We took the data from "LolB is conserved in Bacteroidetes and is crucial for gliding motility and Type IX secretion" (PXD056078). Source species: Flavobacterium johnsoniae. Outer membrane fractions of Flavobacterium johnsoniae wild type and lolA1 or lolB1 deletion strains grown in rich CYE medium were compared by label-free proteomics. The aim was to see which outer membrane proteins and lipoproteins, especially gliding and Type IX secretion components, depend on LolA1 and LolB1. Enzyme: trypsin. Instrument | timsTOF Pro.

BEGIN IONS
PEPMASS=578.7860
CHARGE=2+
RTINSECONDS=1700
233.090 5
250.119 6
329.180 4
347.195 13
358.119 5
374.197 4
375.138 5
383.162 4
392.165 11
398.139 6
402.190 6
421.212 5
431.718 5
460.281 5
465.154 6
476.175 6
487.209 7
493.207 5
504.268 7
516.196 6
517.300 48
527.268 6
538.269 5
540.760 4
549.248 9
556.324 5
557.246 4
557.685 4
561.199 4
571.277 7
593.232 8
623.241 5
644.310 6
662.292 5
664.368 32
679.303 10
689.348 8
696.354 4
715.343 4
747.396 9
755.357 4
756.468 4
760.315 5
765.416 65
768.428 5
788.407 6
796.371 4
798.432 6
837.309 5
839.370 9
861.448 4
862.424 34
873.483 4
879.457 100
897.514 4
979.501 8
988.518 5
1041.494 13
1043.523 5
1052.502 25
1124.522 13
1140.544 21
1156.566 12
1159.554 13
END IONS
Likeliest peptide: NYNTFGIEAK
Conf.: almost certain
Calculated mass: 1155.5560 Da
Mass error: +1.2 ppm
Backbone bonds with an ion: 6 of 9
Neutral mass: 1155.557 Da
Residues the ladder does not order: N1-Y2, E8-K10
What each peak is:
ion	m/z
y3	347.195
y4	460.281
y5	517.300
y6	664.368
y7	765.416
y8	879.457
b4	493.207
y3-H2O	329.180
y7-H2O	747.396
y8-H2O	861.448
y8-NH3	862.424
y8-NH3 2+	431.718
b4-NH3	476.175
b5-NH3	623.241
a2	250.119
precursor	1156.566